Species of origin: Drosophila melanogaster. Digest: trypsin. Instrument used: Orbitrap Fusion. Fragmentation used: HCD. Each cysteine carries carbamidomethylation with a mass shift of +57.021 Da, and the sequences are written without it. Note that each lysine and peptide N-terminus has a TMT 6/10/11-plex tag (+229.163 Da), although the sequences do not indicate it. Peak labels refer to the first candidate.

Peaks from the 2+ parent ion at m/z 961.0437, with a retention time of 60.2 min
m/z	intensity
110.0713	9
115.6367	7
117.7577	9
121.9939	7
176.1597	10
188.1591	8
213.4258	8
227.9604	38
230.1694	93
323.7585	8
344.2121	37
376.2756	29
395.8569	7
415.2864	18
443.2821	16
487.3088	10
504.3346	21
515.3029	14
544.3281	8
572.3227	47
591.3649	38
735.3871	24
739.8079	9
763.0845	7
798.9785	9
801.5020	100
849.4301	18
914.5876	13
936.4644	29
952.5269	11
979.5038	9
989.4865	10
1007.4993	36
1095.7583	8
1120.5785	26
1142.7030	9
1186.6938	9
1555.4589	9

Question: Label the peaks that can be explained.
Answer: 230.1694 (tag ion); 344.2121 (b1); 376.2756 (y1); 415.2864 (a2); 443.2821 (b2); 487.3088 (y2-NH3); 504.3346 (y2); 544.3281 (a3); 572.3227 (b3); 591.3649 (y3); 735.3871 (b4); 801.5020 (y5); 849.4301 (b5); 914.5876 (y6); 936.4644 (b6); 952.5269 (precursor-NH3 2+); 979.5038 (a7); 989.4865 (b7-H2O); 1007.4993 (b7); 1120.5785 (b8); 1186.6938 (y9)

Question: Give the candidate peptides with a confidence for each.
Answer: NVEYNSALPISQK [very strong, 99%]

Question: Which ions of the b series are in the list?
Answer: b1, b2, b3, b4, b5, b6, b7 and b8.